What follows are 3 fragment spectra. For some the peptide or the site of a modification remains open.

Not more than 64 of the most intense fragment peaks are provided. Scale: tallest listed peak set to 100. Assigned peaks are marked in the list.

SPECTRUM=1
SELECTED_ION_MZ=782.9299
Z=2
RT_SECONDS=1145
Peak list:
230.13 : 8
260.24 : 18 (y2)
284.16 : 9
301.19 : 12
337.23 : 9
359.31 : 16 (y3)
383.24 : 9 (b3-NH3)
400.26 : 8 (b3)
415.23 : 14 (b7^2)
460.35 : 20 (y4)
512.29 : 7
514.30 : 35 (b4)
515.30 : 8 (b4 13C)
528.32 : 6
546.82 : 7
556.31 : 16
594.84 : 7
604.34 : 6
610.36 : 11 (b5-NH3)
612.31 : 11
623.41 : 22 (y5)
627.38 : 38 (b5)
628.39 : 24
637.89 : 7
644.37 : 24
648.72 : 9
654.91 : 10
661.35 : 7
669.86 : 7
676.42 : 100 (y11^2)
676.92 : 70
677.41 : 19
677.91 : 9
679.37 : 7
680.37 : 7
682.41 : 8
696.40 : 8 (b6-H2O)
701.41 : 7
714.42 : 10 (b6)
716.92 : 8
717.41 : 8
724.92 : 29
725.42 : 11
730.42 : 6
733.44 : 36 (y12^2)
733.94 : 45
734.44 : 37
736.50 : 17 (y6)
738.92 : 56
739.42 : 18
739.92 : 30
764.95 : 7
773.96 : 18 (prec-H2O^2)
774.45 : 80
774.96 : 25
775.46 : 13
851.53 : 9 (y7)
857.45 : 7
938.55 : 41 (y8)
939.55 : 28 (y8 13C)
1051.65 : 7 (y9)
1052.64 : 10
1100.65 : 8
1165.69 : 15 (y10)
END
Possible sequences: {"VNK(+58.01)NLSDLYTVLK": 0.75}

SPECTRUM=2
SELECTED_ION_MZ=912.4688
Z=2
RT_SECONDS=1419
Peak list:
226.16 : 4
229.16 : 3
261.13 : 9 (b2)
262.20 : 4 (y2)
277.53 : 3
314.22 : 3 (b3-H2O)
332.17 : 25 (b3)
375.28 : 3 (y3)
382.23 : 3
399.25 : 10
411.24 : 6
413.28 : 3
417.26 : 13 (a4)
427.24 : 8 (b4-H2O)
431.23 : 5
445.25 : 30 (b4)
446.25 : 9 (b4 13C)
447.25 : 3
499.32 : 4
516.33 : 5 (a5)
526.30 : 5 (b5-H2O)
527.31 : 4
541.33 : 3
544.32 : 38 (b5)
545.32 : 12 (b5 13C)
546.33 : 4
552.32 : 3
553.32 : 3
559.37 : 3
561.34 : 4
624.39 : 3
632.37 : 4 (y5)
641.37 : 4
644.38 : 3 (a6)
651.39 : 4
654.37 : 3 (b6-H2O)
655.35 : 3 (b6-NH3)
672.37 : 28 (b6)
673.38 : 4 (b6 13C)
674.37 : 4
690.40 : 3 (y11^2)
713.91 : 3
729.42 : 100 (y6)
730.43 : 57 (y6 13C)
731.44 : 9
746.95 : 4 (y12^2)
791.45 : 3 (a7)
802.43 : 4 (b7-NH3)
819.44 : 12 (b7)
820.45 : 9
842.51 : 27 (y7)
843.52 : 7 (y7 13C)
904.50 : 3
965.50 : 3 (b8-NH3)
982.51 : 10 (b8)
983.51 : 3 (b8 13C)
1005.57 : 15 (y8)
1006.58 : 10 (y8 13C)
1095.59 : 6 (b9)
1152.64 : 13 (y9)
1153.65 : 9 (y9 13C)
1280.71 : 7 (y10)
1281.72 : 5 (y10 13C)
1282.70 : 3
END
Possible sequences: {"EMALVQFYIPQEISR": 0.99}
Mass error: -3.1 ppm | Intensity explained: 82% | Protein's organism: Saccharomyces cerevisiae

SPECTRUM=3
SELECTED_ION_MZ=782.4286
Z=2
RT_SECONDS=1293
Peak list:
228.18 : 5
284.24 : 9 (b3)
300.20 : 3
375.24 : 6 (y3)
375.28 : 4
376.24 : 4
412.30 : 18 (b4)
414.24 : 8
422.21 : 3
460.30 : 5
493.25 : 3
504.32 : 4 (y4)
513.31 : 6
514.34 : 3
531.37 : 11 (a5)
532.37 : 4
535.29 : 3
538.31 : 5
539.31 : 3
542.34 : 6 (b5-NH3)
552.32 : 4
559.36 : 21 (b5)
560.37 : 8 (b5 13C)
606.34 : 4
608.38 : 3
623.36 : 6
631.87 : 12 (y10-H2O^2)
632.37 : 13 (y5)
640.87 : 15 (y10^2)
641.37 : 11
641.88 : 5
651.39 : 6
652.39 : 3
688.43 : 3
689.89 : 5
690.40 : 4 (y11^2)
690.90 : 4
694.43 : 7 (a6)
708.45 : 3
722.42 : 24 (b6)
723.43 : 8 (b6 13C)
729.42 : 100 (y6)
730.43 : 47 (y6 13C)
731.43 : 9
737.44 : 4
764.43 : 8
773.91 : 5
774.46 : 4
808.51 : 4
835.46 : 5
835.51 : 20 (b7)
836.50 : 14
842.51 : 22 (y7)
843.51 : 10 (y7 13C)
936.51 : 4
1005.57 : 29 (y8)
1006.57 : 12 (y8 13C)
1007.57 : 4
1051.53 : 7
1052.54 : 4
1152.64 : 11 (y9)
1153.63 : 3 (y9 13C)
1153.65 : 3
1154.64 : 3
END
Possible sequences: {"ALVQFYIPQEISR": 0.99}
Mass error: -1.9 ppm | Intensity explained: 68% | Protein's organism: Saccharomyces cerevisiae

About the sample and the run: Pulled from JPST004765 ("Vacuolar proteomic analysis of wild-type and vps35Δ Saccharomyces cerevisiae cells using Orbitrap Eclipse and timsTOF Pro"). Origin (species): Saccharomyces cerevisiae. Label-free proteomics of vacuoles isolated from wild-type and vps35Δ (retromer-deficient) Saccharomyces cerevisiae BY4741 cells harvested at stationary phase. The aim is to identify retromer cargoes that accumulate on vacuoles when retromer fails and that promote vacuolar membrane curvature linked to lipid droplet degradation. Sample conditions: strain: BY4741; material: isolated vacuoles; genotype: vps35 deletion; time: stationary phase. Protein digestion was performed with trypsin. Fragment tolerance: 0.5 m/z.